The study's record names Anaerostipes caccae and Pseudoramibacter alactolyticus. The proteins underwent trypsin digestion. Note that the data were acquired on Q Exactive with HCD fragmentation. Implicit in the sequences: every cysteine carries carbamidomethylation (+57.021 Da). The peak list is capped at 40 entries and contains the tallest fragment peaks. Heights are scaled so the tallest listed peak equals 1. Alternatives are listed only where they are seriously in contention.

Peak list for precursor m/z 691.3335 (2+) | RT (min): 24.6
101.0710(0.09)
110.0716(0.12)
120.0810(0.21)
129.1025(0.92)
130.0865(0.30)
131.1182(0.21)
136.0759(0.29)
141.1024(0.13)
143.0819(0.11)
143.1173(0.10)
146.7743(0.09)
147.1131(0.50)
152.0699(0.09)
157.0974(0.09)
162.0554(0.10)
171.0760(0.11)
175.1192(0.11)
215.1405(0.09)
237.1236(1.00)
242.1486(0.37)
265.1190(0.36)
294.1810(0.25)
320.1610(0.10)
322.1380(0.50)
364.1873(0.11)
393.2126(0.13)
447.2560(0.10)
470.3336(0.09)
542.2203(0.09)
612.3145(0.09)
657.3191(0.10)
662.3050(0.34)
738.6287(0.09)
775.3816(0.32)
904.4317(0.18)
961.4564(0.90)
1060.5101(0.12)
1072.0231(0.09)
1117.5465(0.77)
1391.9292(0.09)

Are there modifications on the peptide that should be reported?
No, there is none to report.

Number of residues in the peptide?
13 residues in total.

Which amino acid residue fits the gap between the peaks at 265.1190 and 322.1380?
The gap equals 57.0190 and corresponds to glycine (G), which has a residue mass of 57.0215.

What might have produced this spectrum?
1) TYGVGEISEEAAR (0.99)

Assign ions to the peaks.
129.1025: internal-GV-CO, 136.0759: immonium Y, 143.0819: internal-AA, 157.0974: internal-GV, 175.1192: y1, 237.1236: a2, 265.1190: b2, 320.1610: internal-YGV, 322.1380: b3, 662.3050: y6, 775.3816: y7, 904.4317: y8, 961.4564: y9, 1060.5101: y10, 1117.5465: y11

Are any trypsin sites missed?
Missed cleavages: none.

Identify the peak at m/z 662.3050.
The peak at m/z 662.3050 is assigned to y6, which represents the last 6 residues (SEEAAR), charge 1+.